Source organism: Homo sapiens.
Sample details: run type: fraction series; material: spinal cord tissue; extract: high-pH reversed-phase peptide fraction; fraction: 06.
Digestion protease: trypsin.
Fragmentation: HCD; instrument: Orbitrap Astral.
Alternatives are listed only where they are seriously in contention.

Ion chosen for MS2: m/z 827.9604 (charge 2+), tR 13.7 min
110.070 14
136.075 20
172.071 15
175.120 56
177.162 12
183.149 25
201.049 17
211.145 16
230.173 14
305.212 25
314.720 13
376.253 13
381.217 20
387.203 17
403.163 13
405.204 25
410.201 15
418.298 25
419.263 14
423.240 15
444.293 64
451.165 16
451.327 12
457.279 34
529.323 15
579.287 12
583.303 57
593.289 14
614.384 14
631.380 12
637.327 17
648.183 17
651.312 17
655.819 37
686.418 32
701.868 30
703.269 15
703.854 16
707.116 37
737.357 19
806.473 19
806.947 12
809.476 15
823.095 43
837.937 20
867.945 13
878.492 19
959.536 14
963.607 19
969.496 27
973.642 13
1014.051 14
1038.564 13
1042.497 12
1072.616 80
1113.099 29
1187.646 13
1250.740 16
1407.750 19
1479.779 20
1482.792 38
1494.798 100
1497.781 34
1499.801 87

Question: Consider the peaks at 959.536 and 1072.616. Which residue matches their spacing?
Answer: Taking the difference yields 113.080, in agreement with leucine or isoleucine (L/I), residue mass 113.084.

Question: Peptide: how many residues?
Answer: It contains 11 residues.

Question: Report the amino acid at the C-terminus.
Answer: Arginine [R].

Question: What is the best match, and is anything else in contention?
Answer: [TMTpro]-YDLLC[Carbamidomethyl]LEGLVR
Estimated confidence: 99%

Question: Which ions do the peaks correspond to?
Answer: y1+ (175.120), y4+ (444.293), y6+ (686.418), y8+ (959.536), y9+ (1072.616), y10+ (1187.646), b2+ (583.303), b4+ (809.476), b5+ (969.496), int C[Carbamidomethyl]LE (403.163), Y immonium (136.075), whole tag (305.212)